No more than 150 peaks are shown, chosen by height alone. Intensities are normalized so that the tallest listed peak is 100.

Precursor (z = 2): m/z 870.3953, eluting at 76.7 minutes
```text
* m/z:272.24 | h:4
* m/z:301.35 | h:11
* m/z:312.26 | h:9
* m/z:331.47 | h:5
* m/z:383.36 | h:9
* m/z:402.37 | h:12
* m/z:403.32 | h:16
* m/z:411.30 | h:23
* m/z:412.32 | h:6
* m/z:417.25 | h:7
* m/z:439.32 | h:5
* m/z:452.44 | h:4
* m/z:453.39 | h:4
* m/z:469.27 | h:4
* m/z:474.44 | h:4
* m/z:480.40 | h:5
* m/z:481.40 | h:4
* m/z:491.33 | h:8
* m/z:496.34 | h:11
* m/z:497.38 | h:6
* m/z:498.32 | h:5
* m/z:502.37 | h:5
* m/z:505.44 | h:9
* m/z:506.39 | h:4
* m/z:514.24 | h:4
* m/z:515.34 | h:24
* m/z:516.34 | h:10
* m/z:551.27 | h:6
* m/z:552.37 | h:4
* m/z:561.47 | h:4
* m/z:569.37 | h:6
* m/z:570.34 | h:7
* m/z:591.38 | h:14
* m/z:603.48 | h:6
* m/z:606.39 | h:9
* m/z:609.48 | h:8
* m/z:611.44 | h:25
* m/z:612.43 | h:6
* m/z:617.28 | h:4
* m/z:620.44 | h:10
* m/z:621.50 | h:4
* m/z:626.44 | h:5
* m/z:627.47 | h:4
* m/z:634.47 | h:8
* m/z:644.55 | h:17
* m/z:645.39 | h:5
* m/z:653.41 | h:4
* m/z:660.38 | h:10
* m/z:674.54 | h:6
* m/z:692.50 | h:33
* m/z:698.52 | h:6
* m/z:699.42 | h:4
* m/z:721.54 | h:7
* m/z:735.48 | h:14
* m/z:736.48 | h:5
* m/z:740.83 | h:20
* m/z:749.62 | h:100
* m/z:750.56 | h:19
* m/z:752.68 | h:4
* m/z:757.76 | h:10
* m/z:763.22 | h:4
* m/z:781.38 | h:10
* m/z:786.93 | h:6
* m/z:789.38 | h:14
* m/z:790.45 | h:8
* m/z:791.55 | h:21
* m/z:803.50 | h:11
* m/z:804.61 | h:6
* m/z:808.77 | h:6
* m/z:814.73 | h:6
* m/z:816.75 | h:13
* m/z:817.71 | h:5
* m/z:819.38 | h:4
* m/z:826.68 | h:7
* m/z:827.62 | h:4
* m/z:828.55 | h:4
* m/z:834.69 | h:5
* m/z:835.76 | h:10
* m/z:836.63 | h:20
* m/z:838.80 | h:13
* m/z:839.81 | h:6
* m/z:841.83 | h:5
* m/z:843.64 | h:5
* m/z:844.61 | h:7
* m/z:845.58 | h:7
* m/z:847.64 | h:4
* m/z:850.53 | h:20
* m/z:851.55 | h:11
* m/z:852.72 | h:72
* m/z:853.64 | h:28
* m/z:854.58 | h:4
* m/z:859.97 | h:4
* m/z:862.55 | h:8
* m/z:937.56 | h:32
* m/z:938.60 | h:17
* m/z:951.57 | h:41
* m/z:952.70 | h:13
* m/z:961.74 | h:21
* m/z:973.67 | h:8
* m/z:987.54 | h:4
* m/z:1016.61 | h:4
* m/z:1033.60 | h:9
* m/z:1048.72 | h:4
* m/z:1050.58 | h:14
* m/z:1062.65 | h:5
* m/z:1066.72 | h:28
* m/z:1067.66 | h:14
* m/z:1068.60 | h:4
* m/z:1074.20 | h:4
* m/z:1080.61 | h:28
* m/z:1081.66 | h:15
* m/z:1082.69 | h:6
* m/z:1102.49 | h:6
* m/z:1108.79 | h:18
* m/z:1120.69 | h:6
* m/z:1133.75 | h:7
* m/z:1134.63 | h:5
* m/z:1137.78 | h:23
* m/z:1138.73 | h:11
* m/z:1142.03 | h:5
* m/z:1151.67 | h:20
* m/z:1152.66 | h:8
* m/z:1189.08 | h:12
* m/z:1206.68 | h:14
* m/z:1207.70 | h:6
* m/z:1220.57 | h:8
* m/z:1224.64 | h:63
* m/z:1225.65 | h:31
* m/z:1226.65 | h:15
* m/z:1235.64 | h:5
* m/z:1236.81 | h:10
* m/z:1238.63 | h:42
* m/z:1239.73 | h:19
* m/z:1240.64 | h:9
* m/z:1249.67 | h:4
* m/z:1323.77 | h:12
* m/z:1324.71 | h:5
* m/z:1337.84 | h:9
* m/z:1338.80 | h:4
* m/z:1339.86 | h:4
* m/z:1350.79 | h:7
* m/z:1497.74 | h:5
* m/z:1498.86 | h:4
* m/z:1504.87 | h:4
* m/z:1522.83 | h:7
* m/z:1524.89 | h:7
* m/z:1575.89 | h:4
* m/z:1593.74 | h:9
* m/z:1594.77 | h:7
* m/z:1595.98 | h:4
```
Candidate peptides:
#1 IEC(cam)VSAETTEDC(pam)IAK [70%]
Fragment ions: 749.62 (y13²⁺ or y6), 1238.63 (y11), 951.57 (y8), 1080.61 (y9), 850.53 (y7), 1151.67 (y10), 1239.73 (y11 13C), 403.32 (b3), 1081.66 (y9 13C), 789.38 (b7), 952.70 (y8 13C), 851.55 (y7 13C), 620.44 (y5), 660.38 (b6), 1337.84 (y12), 505.44 (y4), 1593.74 (b14), 1152.66 (y10 13C), 790.45 (b7 13C), 1522.83 (b13), 1594.77 (b14 13C), 1102.49 (b10-H2O), 1120.69 (b10), 603.48 (y5-NH3), 331.47 (y3), 502.37 (b4), 1235.64 (b11), 1497.74 (y13), 1062.65 (y9-H2O), 1498.86 (y13 13C), 474.44 (a4), 561.47 (a5), 1338.80 (y12 13C), 621.50 (y5 13C)

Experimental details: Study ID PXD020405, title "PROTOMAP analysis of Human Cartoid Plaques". The sample is from Homo sapiens. The sample: material: carotid atherosclerotic plaque tissue; clinical group: carotid atherosclerosis; method: SDS-PAGE in-gel tryptic digest, label-free LC-MS/MS; fraction: gel band 7. Enzyme used for proteolysis: trypsin. These are CID spectra. Expect fragment mass errors of up to 0.5 m/z.